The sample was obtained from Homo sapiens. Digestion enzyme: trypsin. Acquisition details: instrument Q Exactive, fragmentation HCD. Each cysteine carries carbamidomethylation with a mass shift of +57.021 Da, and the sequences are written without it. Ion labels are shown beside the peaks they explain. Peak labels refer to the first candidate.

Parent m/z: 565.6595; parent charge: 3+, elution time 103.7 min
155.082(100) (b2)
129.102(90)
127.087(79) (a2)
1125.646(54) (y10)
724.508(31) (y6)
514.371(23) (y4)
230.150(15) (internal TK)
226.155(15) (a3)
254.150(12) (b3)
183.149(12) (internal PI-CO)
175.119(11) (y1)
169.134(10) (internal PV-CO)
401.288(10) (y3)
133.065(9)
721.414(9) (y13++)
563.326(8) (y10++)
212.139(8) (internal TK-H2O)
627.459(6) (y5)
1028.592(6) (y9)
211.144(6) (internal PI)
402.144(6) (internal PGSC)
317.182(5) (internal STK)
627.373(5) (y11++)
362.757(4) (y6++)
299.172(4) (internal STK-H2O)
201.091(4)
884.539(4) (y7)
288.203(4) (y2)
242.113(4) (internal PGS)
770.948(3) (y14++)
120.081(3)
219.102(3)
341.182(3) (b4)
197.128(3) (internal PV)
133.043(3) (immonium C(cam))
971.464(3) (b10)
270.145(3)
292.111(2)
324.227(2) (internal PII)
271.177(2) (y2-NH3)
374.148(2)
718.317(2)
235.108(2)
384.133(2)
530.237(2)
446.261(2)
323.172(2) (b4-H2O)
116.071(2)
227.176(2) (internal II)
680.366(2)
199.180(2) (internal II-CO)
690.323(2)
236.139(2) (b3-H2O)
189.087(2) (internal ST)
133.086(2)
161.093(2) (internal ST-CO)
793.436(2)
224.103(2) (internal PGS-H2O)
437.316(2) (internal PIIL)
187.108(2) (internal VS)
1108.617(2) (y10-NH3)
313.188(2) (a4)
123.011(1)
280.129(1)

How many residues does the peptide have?
Number of residues: 16.

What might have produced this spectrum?
GPVSTKPGSCPIILIR, 0.99

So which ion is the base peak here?
The signal at m/z 155.082 corresponds to b2, namely the first 2 residues (GP), charge 1+.

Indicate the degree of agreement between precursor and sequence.
Taking 565.6589 as the calculated m/z, the error equals +1.0 ppm.

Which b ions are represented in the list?
b2, b3, b4 and b10.